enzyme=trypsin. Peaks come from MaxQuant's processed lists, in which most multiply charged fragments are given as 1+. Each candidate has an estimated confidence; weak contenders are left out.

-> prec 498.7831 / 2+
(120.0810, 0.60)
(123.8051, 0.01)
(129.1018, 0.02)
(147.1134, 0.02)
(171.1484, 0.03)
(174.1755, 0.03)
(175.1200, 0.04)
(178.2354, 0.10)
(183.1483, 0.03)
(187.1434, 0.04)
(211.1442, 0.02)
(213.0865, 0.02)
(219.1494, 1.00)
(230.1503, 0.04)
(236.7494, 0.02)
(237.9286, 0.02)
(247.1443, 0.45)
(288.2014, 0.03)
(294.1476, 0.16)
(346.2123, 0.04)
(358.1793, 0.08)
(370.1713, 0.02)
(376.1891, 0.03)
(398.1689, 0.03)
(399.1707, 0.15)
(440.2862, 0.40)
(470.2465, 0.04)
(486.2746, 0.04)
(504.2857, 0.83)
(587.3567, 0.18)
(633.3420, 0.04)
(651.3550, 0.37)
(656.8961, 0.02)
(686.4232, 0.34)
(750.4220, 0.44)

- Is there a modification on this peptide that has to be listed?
  Yes, as follows: oxidation on M7.

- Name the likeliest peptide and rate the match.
  FVVFPLM[+15.9949]K [98%]

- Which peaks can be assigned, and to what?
  120.0810 imm(F), 129.1018 y1-18, 147.1134 y1, 183.1483 int PL-28, 211.1442 int PL, 219.1494 a2, 230.1503 y2-64, 247.1443 b2, 294.1476 y2, 346.2123 b3, 358.1793 int PLM[+15.9949], 440.2862 y4-64, 486.2746 y4-18, 504.2857 y4, 587.3567 y5-64, 651.3550 y5, 686.4232 y6-64, 750.4220 y6

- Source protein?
  Tyrosine--tRNA ligase (LOC113503429, A0A7E5WK95, Trichoplusia ni), residues 263 to 270.

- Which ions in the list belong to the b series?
  b2 and b3.